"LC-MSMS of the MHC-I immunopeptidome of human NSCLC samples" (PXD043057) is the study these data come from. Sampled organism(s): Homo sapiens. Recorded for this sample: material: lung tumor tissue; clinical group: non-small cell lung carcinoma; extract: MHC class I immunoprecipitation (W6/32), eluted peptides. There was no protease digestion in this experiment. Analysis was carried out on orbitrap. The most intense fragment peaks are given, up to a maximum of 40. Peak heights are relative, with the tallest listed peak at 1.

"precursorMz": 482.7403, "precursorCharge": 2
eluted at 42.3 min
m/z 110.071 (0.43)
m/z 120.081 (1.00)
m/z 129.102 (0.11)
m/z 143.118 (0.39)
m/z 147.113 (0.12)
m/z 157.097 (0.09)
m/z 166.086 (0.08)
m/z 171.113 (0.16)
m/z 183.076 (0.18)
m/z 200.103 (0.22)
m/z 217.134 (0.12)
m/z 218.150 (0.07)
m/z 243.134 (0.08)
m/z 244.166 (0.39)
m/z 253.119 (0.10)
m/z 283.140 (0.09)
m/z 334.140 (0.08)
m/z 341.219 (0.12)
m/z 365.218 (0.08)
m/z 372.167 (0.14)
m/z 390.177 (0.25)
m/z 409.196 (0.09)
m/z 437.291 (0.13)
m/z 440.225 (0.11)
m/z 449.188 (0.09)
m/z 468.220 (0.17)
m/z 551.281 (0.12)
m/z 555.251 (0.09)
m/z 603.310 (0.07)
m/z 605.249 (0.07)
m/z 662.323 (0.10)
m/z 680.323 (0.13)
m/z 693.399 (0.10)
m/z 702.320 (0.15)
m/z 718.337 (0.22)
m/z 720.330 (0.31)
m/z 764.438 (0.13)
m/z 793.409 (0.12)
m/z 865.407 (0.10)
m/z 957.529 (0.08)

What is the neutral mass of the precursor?
Multiplying (m/z − 1.00728) by 2 gives a neutral mass of 963.466 Da.

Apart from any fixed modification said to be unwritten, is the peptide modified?
No modifications to list.

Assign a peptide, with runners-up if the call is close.
#1 VANEEGFAK, 0.99

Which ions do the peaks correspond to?
120.081	imm(F)
129.102	y1-H2O
143.118	a2
147.113	y1
171.113	b2
218.150	y2
334.140	internal EGF
365.218	y3
551.281	y5
680.323	y6
865.407	y8